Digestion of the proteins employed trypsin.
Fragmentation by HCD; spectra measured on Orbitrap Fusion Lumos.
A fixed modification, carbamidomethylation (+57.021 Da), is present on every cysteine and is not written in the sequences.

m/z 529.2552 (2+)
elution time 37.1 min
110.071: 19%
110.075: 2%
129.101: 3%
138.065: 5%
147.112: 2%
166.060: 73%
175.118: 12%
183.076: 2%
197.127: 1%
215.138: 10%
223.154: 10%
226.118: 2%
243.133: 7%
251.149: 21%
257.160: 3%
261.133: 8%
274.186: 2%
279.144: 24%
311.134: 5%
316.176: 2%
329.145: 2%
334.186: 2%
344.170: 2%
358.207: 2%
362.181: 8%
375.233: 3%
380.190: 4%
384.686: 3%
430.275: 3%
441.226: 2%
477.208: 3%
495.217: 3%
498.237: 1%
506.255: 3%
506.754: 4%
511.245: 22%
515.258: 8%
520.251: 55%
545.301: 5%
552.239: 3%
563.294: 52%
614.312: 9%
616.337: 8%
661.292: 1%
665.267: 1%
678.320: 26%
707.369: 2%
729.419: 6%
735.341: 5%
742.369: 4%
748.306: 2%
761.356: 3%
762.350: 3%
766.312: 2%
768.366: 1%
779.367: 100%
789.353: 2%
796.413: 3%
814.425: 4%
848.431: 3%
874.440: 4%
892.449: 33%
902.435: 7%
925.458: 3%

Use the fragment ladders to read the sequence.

Converting the precursor at m/z 529.2552 (2+) to neutral mass gives 1056.496 Da.

Here is the y series, read from the C-terminus and starting from water plus a proton (19.018):
y1 175.118: +156.100 = R
y2 274.186: +99.068 = V
y3 375.233: +101.047 = T
y5 563.294: +188.061 = a gap that could be G + M, or S + T
y6 678.320: +115.026 = D
y7 779.367: +101.047 = T
y8 892.449: +113.082 = L/I
From the last y ion to the intact peptide (MH+): 165.05 = H with the terminal +27.99

b-ion ladder, read starting at the N-terminus, from a single proton (1.007):
b1 166.060: +165.053 = H with the terminal +27.99
b2 279.144: +113.084 = L/I
b3 380.190: +101.046 = T
b4 495.217: +115.027 = D
b5 552.239: +57.022 = G

The complement of y 375.233 lies 131.04 from b 552.239: M

Match: (fo)-HLTDGMTVR, calculated mass 1056.502 Da. The ladders do not distinguish L from I.

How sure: 90%
What each peak is: [(175.118, "y1+"), (274.186, "y2+"), (375.233, "y3+"), (563.294, "y5+"), (678.320, "y6+"), (779.367, "y7+"), (892.449, "y8+"), (166.060, "b1+"), (279.144, "b2+"), (380.190, "b3+"), (495.217, "b4+"), (552.239, "b5+"), (257.160, "y2-NH3+"), (358.207, "y3-NH3+"), (661.292, "y6-NH3+"), (761.356, "y7-H2O+"), (874.440, "y8-H2O+"), (261.133, "b2-H2O+"), (362.181, "b3-H2O+"), (477.208, "b4-H2O+"), (665.267, "b6-H2O+"), (766.312, "b7-H2O+"), (138.065, "a1+"), (251.149, "a2+"), (520.251, "prec-H2O++"), (197.127, "internal LT-H2O"), (215.138, "internal LT"), (110.071, "immonium H")]